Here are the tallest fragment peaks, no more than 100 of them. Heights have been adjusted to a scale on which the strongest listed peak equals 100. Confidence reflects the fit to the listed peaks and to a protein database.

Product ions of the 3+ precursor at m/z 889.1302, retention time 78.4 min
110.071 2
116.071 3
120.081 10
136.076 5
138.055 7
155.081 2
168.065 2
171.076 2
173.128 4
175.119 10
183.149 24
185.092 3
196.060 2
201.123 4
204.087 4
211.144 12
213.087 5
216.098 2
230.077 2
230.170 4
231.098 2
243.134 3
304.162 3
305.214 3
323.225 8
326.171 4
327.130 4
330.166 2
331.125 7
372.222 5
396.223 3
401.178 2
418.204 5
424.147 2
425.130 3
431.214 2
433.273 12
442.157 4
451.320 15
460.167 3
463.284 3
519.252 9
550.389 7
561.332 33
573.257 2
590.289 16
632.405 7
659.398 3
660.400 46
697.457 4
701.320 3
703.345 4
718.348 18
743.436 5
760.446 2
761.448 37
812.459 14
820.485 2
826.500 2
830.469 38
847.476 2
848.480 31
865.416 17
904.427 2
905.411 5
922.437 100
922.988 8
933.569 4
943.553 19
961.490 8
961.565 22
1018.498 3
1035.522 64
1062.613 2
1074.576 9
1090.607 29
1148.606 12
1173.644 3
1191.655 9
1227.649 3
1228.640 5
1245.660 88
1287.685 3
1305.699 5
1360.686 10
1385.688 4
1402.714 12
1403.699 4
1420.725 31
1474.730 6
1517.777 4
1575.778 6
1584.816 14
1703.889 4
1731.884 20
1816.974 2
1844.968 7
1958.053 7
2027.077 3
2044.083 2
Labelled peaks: 922.437: y8 | 1245.660: y11 | 1035.522: y9 | 660.400: b3 | 830.469: b5-H2O | 761.448: b4 | 561.332: b2 | 848.480: b5 | 1420.725: b10 | 1090.607: b7 | 183.149: internal-PI-CO | 961.565: b6 | 943.553: b6-H2O | 718.348: y6 | 865.416: y7 | 590.289: y5 | 433.273: b1 | 1148.606: y10 | 1402.714: b10-H2O | 211.144: internal-PI | 120.081: immonium F | 1360.686: y12 | 175.119: y1 | 519.252: y4 | 1191.655: b8 | 632.405: a3 | 331.125: internal-TND | 1474.730: y13 | 1575.778: y14 | 418.204: y3 | 1305.699: b9 | 213.087: internal-DP | 1228.640: y11-NH3 | 905.411: y8-NH3 | 743.436: b4-H2O | 1403.699: b10-NH3 | 933.569: a6 | 173.128: internal-VT-CO | 1517.777: b11 | 201.123: internal-VT | 326.171: internal-DPI | 327.130: internal-NDP | 460.167: internal-ETND | 243.134: internal-LE | 1018.498: y9-NH3 | 1287.685: b9-H2O | 1173.644: b8-H2O | 304.162: y2 | 1227.649: y11-H2O | 701.320: y6-NH3 | 305.214: intact tag | 185.092: internal-DP-CO | 330.166: internal-SLE | 216.098: internal-TN | 230.077: internal-ND | 820.485: a5 | 401.178: y3-NH3 | 1062.613: a7 | 431.214: internal-TSLE | 904.427: y8-H2O | 231.098: internal-ET
ID: (tmtpro)-QQVTSLETNDPILGFQATNER, probability 99%
PTMs: a TMTpro tag on the N-terminus
Calculated mass: 2664.3680 Da
Source protein: NudC domain-containing protein 1 (Nudcd1, A0A9K3Y8F7)
Position in protein: 542-562
Order not shown by the fragments: none

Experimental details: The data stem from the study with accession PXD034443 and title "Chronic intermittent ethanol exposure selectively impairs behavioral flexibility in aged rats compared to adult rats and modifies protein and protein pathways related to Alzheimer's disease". The sample under study is from Rattus norvegicus. Experimental condition: material: hippocampus; time: young adult (8 weeks old at start); tmt mix: ethanol gavage and water gavage rats; fraction: 19. The digesting enzyme was trypsin. Acquired on Q Exactive HF.